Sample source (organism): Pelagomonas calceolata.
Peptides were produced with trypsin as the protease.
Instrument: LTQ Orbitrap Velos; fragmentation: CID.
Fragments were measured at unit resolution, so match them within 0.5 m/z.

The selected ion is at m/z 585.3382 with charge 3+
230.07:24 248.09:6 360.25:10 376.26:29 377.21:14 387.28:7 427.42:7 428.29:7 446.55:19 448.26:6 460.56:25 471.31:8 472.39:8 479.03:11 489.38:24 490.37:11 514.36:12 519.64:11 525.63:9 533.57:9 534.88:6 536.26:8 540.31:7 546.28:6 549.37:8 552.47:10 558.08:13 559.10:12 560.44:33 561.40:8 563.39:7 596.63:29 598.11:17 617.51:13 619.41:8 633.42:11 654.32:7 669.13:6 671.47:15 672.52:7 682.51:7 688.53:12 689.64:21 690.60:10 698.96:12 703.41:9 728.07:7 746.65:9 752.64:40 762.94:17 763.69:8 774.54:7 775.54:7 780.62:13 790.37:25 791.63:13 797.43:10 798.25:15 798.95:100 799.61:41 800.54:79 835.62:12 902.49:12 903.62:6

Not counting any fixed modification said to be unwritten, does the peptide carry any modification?
Yes, the peptide carries a TMT 6/10/11-plex tag on the N-terminus and a TMT 6/10/11-plex tag on K11.

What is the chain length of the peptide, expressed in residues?
11 residues in total.

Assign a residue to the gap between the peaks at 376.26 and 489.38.
The distance between the peaks is 113.12, which fits the residue mass of leucine or isoleucine (L/I), 113.08.

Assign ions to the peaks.
mz,ion
560.44,y3
376.26,y1
596.63,y8 2+
790.37,b5
489.38,y2
689.64,y10 2+ or b10 2+
598.11,b8 2+
671.47,y4-NH3
688.53,y4
835.62,y5
633.42,b9 2+
360.25,b4 2+
561.40,y3 M+1
472.39,y2-NH3
471.31,y2-H2O
672.52,y4-NH3 M+1
563.39,b3
448.26,b2

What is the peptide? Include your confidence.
{"[TMT6plex]-FADRAEFQALK[TMT6plex]": 0.99}

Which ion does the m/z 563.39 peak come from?
Peak at m/z 563.39, assigned b3: the first 3 residues (FAD), charge 1+.

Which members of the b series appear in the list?
b2, b3, b4, b5, b8 and b9.

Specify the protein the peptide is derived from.
Glutathione transferase (PECAL_5P10930, A0A8J2SZF7), residues 42 to 52.

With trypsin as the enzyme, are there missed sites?
1 missed: after R4.